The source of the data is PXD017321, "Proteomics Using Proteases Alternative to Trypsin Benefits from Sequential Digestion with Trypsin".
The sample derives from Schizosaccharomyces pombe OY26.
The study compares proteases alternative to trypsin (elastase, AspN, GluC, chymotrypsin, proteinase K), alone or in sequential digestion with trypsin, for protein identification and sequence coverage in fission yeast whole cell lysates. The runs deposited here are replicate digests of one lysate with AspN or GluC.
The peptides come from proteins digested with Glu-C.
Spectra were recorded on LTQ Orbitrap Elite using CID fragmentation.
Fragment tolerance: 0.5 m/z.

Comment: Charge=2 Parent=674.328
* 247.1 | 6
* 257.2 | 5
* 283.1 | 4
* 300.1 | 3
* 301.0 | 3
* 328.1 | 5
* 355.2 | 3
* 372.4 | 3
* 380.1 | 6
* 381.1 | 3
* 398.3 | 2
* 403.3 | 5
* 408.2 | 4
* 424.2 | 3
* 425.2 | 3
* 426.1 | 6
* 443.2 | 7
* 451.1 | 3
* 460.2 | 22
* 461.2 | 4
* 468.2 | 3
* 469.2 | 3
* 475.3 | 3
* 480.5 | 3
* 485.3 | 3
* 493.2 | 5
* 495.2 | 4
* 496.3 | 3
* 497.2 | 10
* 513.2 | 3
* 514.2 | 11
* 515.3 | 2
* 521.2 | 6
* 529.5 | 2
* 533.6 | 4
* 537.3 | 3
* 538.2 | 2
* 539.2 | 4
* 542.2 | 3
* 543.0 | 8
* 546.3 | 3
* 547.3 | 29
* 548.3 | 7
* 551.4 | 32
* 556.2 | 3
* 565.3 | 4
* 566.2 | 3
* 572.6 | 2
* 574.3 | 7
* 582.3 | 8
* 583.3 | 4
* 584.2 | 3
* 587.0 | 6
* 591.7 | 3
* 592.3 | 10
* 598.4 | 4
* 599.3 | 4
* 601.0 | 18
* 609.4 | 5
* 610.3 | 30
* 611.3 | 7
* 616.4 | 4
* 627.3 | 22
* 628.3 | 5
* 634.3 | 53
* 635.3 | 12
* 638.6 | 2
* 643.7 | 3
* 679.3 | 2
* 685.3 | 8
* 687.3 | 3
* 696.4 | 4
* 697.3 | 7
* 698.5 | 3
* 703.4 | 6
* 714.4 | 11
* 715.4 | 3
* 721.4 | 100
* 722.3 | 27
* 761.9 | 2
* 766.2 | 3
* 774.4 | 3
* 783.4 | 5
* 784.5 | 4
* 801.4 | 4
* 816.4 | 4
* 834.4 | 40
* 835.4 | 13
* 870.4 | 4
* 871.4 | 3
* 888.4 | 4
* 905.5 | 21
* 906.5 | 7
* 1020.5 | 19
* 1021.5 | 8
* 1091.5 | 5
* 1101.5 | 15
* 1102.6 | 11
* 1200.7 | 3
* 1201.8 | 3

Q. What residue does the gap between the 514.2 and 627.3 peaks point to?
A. Observed difference: 113.1. Matching residue: leucine or isoleucine (L/I). Residue mass: 113.1.

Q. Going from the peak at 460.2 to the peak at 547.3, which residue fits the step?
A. Measured gap 87.1 versus residue mass 87.0: a match to serine (S).

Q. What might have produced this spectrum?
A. AANADALSSSGRVE
Assignment confidence: very strong, 99%

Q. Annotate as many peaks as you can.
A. 721.4: y7 | 634.3: y6 | 834.4: y8 | 551.4: b12^2+ | 610.3: b7-NH3 | 547.3: y5 | 722.3: y7 iso1 | 460.2: y4 | 627.3: b7 | 905.5: y9 | 1020.5: y10 | 601.0: b13^2+ | 1101.5: b12 | 835.4: y8 iso1 | 635.3: y6 iso1 | 514.2: b6 | 714.4: b8 | 1102.6: b12 iso1 | 497.2: b6-NH3 | 1021.5: y10 iso1 | 906.5: y9 iso1 | 611.3: b7-NH3 iso1 | 697.3: b8-NH3 | 548.3: y5 iso1 | 426.1: b5-NH3 | 247.1: y2 | 703.4: y7-H2O | 609.4: b7-H2O | 628.3: b7 iso1 | 257.2: b3 | 403.3: y3 | 328.1: b4 | 1091.5: y11 | 783.4: b9-H2O | 801.4: b9 | 870.4: b10-H2O | 696.4: b8-H2O | 888.4: b10 | 816.4: y8-H2O | 461.2: y4 iso1 | 715.4: b8 iso1 | 1200.7: b13 | 1201.8: b13 iso1 | 515.3: b6 iso1

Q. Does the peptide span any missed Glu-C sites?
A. No, none.

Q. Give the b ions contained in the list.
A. b3, b4, b6, b7, b8, b9, b10, b12 and b13.

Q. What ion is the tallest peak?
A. The signal at m/z 721.4 is annotated y7: the last 7 residues (SSSGRVE), charge 1+.

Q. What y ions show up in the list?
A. y2, y3, y4, y5, y6, y7, y8, y9, y10 and y11.